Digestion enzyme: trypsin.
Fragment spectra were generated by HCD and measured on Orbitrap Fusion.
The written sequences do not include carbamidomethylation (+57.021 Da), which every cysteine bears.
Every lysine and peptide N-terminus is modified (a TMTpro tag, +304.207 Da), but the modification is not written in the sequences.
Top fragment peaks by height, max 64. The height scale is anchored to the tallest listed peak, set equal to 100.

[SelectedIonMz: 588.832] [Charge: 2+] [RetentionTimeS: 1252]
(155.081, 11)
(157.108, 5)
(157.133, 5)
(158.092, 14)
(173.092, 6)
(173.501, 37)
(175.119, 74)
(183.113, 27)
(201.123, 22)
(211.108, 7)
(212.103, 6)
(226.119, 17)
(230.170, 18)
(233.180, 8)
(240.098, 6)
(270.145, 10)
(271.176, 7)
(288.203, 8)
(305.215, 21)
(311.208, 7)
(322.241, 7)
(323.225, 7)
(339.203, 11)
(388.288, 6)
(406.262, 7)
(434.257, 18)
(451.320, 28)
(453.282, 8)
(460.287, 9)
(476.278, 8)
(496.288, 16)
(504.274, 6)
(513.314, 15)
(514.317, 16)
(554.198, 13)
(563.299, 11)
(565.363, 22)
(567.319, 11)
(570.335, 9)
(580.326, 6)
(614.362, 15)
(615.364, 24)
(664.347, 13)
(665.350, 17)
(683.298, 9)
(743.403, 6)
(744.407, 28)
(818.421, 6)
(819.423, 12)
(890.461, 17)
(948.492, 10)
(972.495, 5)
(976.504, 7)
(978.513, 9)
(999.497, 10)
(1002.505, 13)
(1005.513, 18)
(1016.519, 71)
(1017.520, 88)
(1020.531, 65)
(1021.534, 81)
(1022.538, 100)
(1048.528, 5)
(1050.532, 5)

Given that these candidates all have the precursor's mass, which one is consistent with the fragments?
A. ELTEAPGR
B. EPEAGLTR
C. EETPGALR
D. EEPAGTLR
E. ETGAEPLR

Option C. Matched b and y ion counts: 3 for A, 3 for B, 9 for C, 6 for D and 4 for E.

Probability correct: 0.99
Ion assignments: y1 175.119; y2 288.203; y5 513.314; y6 614.362; y7 743.403; b1 434.257; b2 563.299; b3 664.347; b5 818.421; y1-H2O 157.108; y1-NH3 158.092; y2-NH3 271.176; y5-NH3 496.288; a1 406.262; cleaved tag 305.215